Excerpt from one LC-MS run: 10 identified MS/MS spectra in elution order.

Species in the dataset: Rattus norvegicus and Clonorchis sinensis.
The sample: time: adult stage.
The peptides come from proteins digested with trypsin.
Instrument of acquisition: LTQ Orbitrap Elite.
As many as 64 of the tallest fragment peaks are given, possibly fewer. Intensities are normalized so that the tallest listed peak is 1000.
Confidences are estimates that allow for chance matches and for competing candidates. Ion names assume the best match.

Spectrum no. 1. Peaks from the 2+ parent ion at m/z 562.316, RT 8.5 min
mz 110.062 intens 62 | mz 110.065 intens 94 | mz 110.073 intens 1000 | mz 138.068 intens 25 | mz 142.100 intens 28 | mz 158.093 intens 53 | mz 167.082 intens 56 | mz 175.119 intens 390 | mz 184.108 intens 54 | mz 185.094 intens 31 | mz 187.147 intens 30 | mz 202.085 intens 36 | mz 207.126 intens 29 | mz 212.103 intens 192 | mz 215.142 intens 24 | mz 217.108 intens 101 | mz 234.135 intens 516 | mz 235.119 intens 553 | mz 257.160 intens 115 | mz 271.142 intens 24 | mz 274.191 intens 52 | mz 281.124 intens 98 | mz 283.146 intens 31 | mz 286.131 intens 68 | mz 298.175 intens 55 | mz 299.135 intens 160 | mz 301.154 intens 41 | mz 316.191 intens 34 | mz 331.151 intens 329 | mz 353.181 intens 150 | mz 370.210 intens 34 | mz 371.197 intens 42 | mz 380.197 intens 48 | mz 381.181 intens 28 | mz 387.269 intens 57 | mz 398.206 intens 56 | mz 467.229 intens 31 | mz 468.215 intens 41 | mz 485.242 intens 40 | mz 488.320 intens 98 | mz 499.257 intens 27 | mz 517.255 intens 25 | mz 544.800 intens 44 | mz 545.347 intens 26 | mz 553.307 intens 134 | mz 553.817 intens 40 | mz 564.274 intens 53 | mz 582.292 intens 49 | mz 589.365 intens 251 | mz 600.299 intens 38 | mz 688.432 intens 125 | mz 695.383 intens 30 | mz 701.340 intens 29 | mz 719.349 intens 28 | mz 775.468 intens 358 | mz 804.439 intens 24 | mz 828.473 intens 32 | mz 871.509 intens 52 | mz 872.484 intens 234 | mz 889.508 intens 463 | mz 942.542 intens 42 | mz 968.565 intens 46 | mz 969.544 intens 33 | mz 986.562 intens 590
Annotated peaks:
* 175.119 = y1 +R
* 274.191 = y2 +V
* 387.269 = y3 +I
* 488.320 = y4 +T
* 589.365 = y5 +T
* 688.432 = y6 +V
* 775.468 = y7 +S
* 889.508 = y8 +N
* 986.562 = y9 +P
* 235.119 = b2 +HP
* 158.093 = y1-NH3
* 257.160 = y2-NH3
* 871.509 = y8-H2O
* 872.484 = y8-NH3
* 969.544 = y9-NH3
* 217.108 = b2-H2O
* 331.151 = b3-H2O
* 517.255 = b5-H2O
* 719.349 = b7-H2O
* 207.126 = a2
* 553.307 = parent-H2O++
* 184.108 = int PN-CO
* 212.103 = int PN
* 281.124 = int PNS-H2O
* 299.135 = int PNS
* 398.206 = int PNSV
* 600.299 = int PNSVTT
* 110.073 = immonium H
Best match: HPNSVTTIVR
Confidence: 99%
Competing matches: -
Calculated monoisotopic mass: 1122.6146 Da

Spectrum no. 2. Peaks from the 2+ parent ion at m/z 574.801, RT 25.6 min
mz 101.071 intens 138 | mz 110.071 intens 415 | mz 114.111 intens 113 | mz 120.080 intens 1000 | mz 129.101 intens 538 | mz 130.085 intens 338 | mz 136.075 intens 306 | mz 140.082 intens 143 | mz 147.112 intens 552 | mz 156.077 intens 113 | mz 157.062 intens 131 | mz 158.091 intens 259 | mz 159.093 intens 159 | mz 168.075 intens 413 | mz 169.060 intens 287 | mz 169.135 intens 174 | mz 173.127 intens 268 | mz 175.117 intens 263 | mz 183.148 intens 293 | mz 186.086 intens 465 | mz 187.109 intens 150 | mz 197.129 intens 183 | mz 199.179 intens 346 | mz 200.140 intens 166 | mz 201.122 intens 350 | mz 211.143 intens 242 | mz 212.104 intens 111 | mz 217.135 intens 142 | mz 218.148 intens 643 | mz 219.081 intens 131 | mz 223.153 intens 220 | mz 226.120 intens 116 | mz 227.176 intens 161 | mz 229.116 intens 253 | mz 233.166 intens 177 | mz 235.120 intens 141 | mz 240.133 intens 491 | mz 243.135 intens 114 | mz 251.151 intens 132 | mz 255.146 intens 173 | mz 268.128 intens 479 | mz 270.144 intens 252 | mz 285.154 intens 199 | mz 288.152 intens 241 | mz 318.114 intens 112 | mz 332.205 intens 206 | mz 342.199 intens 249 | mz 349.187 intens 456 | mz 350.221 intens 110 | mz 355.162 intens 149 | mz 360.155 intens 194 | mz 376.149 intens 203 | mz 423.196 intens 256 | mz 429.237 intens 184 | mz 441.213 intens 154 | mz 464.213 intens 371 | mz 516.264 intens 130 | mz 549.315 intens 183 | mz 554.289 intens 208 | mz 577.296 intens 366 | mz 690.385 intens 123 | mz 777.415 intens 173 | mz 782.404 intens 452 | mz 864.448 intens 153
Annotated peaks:
* 147.112 = y1 +K
* 218.148 = y2 +A
* 349.187 = y3 +M
* 464.213 = y4 +D
* 577.296 = y5 +L
* 690.385 = y6 +I
* 777.415 = y7 +S
* 864.448 = y8 +S
* 186.086 = b2 +QG
* 285.154 = b3 +V
* 129.101 = y1-H2O
* 130.085 = y1-NH3
* 201.122 = y2-NH3
* 168.075 = b2-H2O
* 169.060 = b2-NH3
* 268.128 = b3-NH3
* 355.162 = b4-NH3
* 554.289 = b6-H2O
* 782.404 = b8-H2O
* 101.071 = a1
* 158.091 = a2
* 229.116 = int LD
* 270.144 = int SSI-H2O
* 288.152 = int SSI
* 342.199 = int ILD
* 360.155 = int LDM
Best match: QGVSSILDMAK
Confidence: 99%
Competing matches: -
Calculated monoisotopic mass: 1147.5907 Da

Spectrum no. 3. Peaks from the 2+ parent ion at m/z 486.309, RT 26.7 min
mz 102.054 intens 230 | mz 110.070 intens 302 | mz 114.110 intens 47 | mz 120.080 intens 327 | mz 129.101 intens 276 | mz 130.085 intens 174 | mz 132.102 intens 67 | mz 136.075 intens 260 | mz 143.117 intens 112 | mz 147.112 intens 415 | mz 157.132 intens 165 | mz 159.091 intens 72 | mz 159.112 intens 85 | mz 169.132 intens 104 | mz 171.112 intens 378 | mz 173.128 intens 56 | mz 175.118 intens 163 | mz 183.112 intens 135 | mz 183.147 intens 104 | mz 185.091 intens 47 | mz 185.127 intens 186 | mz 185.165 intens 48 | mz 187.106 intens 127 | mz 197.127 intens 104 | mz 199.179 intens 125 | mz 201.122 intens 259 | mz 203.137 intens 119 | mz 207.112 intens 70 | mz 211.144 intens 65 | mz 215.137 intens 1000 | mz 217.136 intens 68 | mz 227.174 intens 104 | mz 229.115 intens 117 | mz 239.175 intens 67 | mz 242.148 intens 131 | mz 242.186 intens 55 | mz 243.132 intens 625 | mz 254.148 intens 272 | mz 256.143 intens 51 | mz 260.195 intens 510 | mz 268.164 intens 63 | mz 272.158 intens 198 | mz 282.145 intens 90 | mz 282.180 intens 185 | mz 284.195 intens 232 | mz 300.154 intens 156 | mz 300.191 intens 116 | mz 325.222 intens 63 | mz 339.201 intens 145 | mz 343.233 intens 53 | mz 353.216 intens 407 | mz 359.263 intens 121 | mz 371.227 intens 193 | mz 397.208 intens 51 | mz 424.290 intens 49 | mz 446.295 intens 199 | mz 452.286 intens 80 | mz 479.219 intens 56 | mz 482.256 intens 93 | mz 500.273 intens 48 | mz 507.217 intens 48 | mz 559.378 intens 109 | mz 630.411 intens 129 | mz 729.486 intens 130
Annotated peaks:
* 147.112 = y1 +K
* 260.195 = y2 +L
* 359.263 = y3 +V
* 446.295 = y4 +S
* 559.378 = y5 +L
* 630.411 = y6 +A
* 729.486 = y7 +V
* 243.132 = b2 +LE
* 129.101 = y1-H2O
* 130.085 = y1-NH3
* 242.186 = y2-H2O
* 215.137 = a2
* 254.148 = int ALS-H2O
* 272.158 = int ALS
* 282.145 = int EVA-H2O
* 282.180 = int LSV-H2O
* 284.195 = int VAL
* 300.154 = int EVA
* 300.191 = int LSV
* 371.227 = int VALS
* 102.054 = immonium E
Best match: LEVALSVLK
Confidence: 99%
Competing matches: -
Calculated monoisotopic mass: 970.6063 Da

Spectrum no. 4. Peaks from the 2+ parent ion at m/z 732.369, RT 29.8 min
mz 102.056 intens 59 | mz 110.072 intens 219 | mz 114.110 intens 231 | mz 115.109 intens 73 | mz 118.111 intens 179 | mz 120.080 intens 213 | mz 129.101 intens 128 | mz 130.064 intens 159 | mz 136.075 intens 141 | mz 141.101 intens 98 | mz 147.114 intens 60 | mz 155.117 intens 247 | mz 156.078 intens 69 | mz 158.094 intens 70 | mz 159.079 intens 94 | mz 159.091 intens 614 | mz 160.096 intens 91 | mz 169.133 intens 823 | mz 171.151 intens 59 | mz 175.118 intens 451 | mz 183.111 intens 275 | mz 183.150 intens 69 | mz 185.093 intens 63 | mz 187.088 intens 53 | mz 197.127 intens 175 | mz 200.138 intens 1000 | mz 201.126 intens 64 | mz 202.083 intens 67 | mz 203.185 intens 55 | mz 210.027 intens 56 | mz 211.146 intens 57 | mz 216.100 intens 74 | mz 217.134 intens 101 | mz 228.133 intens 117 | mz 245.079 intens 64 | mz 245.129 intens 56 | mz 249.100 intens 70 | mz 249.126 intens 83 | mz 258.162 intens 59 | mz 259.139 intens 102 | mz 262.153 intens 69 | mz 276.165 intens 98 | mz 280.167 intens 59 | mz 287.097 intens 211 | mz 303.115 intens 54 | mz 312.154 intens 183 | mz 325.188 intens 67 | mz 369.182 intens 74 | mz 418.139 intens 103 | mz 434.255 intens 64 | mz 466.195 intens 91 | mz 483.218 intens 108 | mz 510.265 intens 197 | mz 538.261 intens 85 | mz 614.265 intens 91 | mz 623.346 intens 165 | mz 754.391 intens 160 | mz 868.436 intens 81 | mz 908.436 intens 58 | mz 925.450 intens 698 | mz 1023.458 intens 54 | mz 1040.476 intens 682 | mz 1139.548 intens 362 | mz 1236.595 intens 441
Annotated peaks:
* 175.118 = y1 +R
* 276.165 = y2 +T
* 510.265 = y4 +SF
* 623.346 = y5 +I
* 754.391 = y6 +M
* 868.436 = y7 +N
* 925.450 = y8 +G
* 1040.476 = y9 +D
* 1139.548 = y10 +V
* 1236.595 = y11 +P
* 228.133 = b2 +NL
* 325.188 = b3 +P
* 158.094 = y1-NH3
* 259.139 = y2-NH3
* 369.182 = y6-NH3++
* 1023.458 = y9-NH3
* 200.138 = a2
* 169.133 = int PV-CO
* 197.127 = int PV
* 217.134 = int MI-CO
* 245.129 = int MI
* 287.097 = int DGN
* 312.154 = int PVD
* 418.139 = int DGNM
* 483.218 = int PVDGN
* 120.080 = immonium F
Best match: NLPVDGNMISFTR
Confidence: 99%
Competing matches: -
Calculated monoisotopic mass: 1462.7238 Da

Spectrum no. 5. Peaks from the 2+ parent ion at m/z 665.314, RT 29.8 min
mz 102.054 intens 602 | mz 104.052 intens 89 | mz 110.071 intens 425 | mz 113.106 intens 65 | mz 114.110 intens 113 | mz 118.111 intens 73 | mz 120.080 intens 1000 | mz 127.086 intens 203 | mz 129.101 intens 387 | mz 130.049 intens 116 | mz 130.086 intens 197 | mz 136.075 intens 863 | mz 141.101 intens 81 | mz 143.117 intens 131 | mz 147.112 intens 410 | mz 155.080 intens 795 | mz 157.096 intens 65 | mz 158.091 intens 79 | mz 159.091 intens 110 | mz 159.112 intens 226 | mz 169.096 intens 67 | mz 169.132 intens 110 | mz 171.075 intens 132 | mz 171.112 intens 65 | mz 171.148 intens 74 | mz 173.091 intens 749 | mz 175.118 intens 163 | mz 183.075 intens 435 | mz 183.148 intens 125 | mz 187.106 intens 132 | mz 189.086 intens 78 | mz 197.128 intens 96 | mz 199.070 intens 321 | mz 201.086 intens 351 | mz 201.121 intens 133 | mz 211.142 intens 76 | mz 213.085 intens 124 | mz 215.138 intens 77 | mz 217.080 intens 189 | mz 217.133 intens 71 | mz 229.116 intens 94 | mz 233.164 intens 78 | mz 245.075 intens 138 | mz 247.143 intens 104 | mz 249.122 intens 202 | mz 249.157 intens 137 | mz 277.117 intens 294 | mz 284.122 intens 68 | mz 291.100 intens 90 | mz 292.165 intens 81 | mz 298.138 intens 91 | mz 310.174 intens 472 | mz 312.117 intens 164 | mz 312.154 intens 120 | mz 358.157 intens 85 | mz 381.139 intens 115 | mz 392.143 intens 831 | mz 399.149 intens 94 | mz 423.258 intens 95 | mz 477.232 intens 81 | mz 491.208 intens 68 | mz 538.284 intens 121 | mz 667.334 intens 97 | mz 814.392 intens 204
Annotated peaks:
* 147.112 = y1 +K
* 310.174 = y2 +Y
* 423.258 = y3 +L
* 538.284 = y4 +D
* 814.392 = y6 +FE
* 201.086 = b2 +EA
* 129.101 = y1-H2O
* 130.086 = y1-NH3
* 292.165 = y2-H2O
* 183.075 = b2-H2O
* 312.117 = b3-H2O
* 399.149 = b4-H2O
* 102.054 = a1
* 173.091 = a2
* 159.112 = int SV-CO
* 169.096 = int SV-H2O
* 187.106 = int SV
* 189.086 = int ES-CO
* 199.070 = int ES-H2O
* 201.121 = int DL-CO
* 217.080 = int ES
* 229.116 = int DL
* 245.075 = int ED
* 247.143 = int VF
* 249.122 = int FE-CO
* 277.117 = int FE
* 358.157 = int EDL
* 392.143 = int FED
* 491.208 = int VFED
* 120.080 = immonium F
* 136.075 = immonium Y
Best match: EAESVFEDLYK
Confidence: 99%
Competing matches: -
Calculated monoisotopic mass: 1328.6136 Da

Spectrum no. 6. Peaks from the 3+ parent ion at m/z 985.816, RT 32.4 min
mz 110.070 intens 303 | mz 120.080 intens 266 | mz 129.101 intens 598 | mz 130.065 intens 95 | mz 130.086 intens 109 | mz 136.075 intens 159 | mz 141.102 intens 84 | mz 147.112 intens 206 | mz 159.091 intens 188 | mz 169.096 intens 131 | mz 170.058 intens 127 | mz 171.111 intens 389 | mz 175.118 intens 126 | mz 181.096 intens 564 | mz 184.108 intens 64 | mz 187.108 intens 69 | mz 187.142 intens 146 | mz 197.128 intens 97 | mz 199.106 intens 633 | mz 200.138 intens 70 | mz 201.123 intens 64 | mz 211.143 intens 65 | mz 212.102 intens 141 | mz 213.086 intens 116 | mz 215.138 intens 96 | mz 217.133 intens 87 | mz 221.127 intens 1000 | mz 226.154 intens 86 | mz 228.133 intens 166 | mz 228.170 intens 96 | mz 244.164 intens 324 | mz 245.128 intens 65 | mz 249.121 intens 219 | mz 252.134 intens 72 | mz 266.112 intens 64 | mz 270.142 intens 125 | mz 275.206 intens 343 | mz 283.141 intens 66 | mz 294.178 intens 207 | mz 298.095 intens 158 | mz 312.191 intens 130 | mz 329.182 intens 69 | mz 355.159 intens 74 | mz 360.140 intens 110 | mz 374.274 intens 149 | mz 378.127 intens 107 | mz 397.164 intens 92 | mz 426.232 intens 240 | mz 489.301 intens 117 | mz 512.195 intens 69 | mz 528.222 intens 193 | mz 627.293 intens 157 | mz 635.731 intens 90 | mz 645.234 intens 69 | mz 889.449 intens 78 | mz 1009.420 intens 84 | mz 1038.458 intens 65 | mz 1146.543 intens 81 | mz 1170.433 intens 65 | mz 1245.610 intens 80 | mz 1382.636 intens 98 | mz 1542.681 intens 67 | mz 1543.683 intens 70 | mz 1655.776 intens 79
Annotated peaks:
* 147.112 = y1 +K
* 275.206 = y2 +K
* 374.274 = y3 +V
* 489.301 = y4 +D
* 889.449 = y8
* 1146.543 = y10 +QE
* 1245.610 = y11 +V
* 1542.681 = y13 +C(+57.02)H
* 1655.776 = y14 +I
* 249.121 = b2 +TF
* 129.101 = y1-H2O
* 130.086 = y1-NH3
* 221.127 = a2
* 252.134 = int PAT-H2O
* 270.142 = int PAT
* 294.178 = int PTI-H2O
* 312.191 = int PTI
* 329.182 = int TIN
* 360.140 = int TEE
* 397.164 = int C(+57.02)HV
* 426.232 = int PTIN
* 528.222 = int PATEE
* 627.293 = int PATEEV
* 110.070 = immonium H
* 120.080 = immonium F
* 1543.683 = y13 13C
Best match: TFPTINPATEEVIC(+57.02)HVQEGDVEDVKK
Confidence: 90%
Competing matches: -
Calculated monoisotopic mass: 2954.4332 Da

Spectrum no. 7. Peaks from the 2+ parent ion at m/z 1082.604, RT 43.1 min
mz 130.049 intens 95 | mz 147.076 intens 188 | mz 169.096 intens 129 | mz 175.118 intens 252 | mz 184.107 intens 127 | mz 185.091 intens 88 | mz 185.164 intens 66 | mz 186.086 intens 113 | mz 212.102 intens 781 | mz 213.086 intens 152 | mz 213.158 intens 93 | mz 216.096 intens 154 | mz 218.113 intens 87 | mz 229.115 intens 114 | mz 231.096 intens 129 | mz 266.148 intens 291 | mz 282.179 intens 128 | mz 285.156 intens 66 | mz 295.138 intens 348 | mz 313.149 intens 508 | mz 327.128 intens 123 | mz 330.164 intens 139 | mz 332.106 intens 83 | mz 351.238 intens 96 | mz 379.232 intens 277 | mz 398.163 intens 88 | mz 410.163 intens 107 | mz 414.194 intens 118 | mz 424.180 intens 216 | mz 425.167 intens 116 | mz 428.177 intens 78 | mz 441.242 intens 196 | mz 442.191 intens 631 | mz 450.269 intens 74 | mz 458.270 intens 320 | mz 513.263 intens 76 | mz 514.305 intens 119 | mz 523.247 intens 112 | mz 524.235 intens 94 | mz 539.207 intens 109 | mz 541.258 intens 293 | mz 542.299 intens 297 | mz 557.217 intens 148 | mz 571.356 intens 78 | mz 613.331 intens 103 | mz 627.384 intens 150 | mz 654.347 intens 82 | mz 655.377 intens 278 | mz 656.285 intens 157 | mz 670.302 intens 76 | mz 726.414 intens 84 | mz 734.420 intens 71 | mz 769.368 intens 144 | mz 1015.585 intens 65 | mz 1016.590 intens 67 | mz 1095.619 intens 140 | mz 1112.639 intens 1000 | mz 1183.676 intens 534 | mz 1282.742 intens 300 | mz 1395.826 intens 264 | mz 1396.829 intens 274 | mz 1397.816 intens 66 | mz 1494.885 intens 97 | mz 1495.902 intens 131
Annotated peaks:
* 175.118 = y1 +R
* 458.270 = y4 +PSV
* 571.356 = y5 +L
* 734.420 = y6 +Y
* 1015.585 = y9 +PAL
* 1112.639 = y10 +P
* 1183.676 = y11 +A
* 1282.742 = y12 +V
* 1395.826 = y13 +L
* 1494.885 = y14 +V
* 229.115 = b2 +ID
* 541.258 = b5 +PNT
* 670.302 = b6 +E
* 769.368 = b7 +V
* 441.242 = y4-NH3
* 1095.619 = y10-NH3
* 523.247 = b5-H2O
* 524.235 = b5-NH3
* 513.263 = a5
* 266.148 = int APP
* 282.179 = int PAL
* 295.138 = int PNT-H2O
* 313.149 = int PNT
* 327.128 = int DPN
* 330.164 = int TEV
* 379.232 = int PPAL
* 428.177 = int DPNT
* 442.191 = int PNTE
* 655.377 = int PPALYL
* 1016.590 = y9 13C
* 1396.829 = y13 13C
Best match: IDPNTEVLVAPPALYLPSVR
Confidence: 99%
Competing matches: -
Calculated monoisotopic mass: 2163.1940 Da

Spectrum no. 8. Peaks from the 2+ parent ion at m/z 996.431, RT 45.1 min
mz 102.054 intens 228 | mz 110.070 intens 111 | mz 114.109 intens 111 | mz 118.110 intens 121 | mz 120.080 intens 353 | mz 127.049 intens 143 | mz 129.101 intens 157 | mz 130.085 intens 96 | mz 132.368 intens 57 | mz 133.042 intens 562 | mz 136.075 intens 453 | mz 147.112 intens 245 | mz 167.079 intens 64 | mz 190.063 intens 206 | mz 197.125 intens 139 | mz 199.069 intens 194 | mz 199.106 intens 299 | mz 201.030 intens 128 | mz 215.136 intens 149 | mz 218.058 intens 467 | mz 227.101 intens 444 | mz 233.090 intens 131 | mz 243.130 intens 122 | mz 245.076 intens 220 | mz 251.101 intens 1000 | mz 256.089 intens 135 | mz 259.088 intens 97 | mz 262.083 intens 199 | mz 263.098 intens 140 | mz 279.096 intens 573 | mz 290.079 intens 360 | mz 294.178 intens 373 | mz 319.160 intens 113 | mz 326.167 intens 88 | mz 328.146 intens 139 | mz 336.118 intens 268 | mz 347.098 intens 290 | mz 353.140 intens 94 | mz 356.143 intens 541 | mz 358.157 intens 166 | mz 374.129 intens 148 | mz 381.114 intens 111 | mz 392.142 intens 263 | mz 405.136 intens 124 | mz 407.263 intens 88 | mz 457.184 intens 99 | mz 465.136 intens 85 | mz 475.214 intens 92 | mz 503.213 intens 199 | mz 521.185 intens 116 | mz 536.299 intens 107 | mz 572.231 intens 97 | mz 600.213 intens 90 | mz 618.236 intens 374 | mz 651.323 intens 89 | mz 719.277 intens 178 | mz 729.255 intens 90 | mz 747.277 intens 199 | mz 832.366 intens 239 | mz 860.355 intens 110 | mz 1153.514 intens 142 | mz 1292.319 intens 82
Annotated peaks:
* 147.112 = y1 +K
* 294.178 = y2 +F
* 407.263 = y3 +L
* 536.299 = y4 +E
* 651.323 = y5 +D
* 279.096 = b2 +DY
* 336.118 = b3 +G
* 129.101 = y1-H2O
* 130.085 = y1-NH3
* 251.101 = a2
* 328.146 = int TPE
* 347.098 = int GC(+57.02)E
* 356.143 = int PEE
* 358.157 = int DEL
* 374.129 = int EFD-H2O
* 392.142 = int EFD
* 503.213 = int PEEF
* 521.185 = int EEFD
* 618.236 = int PEEFD
* 747.277 = int PEEFDE
* 102.054 = immonium E
* 120.080 = immonium F
* 133.042 = immonium C(cam)
* 136.075 = immonium Y
Best match: DYGC(+57.02)ELTPEEFDELFK
Confidence: 90%
Competing matches: -
Calculated monoisotopic mass: 1990.8506 Da

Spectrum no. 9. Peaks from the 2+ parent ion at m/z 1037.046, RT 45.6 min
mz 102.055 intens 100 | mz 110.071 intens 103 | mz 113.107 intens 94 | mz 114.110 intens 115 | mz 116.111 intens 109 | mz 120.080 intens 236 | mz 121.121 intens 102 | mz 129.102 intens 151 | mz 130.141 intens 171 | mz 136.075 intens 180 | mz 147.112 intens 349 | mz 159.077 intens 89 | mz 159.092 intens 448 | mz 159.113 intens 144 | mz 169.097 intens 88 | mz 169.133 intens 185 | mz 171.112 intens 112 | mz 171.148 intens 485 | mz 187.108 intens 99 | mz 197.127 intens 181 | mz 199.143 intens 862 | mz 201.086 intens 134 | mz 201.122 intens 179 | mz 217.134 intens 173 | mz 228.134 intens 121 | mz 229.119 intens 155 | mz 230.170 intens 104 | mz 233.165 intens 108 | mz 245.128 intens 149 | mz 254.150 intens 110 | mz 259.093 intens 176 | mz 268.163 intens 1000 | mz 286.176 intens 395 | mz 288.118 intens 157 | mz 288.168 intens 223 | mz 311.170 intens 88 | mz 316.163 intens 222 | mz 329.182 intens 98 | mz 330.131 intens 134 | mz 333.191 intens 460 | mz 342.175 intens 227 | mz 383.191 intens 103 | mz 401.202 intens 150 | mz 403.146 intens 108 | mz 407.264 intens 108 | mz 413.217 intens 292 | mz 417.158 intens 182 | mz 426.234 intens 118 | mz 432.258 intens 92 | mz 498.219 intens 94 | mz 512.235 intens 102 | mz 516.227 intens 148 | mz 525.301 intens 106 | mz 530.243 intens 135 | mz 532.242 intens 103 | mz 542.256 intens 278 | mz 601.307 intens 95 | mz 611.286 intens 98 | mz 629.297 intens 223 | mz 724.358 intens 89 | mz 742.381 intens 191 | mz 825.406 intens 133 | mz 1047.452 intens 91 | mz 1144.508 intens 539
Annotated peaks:
* 147.112 = y1 +K
* 333.191 = y2 +W
* 432.258 = y3 +V
* 199.143 = b2 +VV
* 286.176 = b3 +S
* 129.102 = y1-H2O
* 316.163 = y2-NH3
* 268.163 = b3-H2O
* 171.148 = a2
* 288.118 = int AES
* 401.202 = int AESI
* 403.146 = int TEGD
* 413.217 = int PPFA
* 542.256 = int PPFAE
* 102.055 = immonium E
* 120.080 = immonium F
* 159.092 = immonium W
Best match: VVSVPPFAESITEGDIVWK
Confidence: 90%
Competing matches: -
Calculated monoisotopic mass: 2072.0830 Da

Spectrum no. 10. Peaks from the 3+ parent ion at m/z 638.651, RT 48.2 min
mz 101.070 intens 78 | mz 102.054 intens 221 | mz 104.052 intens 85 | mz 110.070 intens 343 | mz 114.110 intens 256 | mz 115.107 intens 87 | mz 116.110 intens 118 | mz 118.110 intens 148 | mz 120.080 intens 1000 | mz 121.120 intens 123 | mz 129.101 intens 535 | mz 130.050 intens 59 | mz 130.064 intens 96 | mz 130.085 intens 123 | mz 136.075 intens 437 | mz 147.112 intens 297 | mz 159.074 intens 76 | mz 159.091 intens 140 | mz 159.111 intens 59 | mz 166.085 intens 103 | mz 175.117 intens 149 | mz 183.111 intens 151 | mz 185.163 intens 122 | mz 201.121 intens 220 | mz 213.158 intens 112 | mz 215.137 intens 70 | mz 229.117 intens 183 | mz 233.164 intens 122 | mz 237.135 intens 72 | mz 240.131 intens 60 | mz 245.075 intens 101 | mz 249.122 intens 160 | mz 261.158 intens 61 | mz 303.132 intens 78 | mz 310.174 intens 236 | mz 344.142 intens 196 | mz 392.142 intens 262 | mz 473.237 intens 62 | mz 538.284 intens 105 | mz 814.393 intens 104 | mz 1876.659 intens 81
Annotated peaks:
* 147.112 = y1 +K
* 310.174 = y2 +Y
* 538.284 = y4 +DL
* 814.393 = y6 +FE
* 229.117 = b2 +LD
* 344.142 = b3 +D
* 129.101 = y1-H2O
* 130.085 = y1-NH3
* 201.121 = a2
* 245.075 = int ED
* 392.142 = int FED
* 102.054 = immonium E
* 120.080 = immonium F
* 136.075 = immonium Y
Best match: LDDIKEAESVFEDLYK
Confidence: 90%
Competing matches: -
Calculated monoisotopic mass: 1912.9306 Da